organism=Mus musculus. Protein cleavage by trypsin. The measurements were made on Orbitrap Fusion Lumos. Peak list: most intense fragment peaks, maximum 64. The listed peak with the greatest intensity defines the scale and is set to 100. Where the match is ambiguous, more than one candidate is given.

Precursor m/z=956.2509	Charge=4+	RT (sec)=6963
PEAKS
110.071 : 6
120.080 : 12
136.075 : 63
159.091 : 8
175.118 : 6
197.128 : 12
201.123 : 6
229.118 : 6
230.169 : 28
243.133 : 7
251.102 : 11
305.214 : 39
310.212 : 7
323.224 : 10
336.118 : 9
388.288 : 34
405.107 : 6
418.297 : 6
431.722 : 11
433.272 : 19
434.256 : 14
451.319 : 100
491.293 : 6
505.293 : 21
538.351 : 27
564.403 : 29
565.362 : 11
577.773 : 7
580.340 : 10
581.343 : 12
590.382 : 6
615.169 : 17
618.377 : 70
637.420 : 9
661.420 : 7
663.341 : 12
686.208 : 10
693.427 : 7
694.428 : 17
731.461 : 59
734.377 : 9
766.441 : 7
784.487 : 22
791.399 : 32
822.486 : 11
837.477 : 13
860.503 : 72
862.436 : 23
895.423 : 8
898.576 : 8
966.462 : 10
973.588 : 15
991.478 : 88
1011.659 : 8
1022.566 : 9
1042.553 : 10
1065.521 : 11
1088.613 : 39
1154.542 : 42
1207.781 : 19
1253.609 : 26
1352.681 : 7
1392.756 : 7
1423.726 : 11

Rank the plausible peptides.
[TMTpro]-EALIEIDYGDLC[Carbamidomethyl]EDLK[TMTpro]DAQAEEEIK[TMTpro] (confidence 99%)

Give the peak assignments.
451.319: y1
564.403: y2
822.486: y4
1022.566: y6
434.256: b1
505.293: b2
618.377: b3
731.461: b4
860.503: b5
973.588: b6
1088.613: b7
1423.726: b10
590.382: a3
201.123: internal-ID-CO
229.118: internal-ID
243.133: internal-IE
336.118: internal-DYG
405.107: internal-C[Carbamidomethyl]ED
661.420: internal-DLK[TMTpro]
136.075: immonium Y
305.214: cleaved tag

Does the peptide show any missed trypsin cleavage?
missed=1; after K16.

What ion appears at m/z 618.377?
m/z 618.377 is identified as b3, representing the first 3 residues (EAL), charge 1+.

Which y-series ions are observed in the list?
y1, y2, y4 and y6.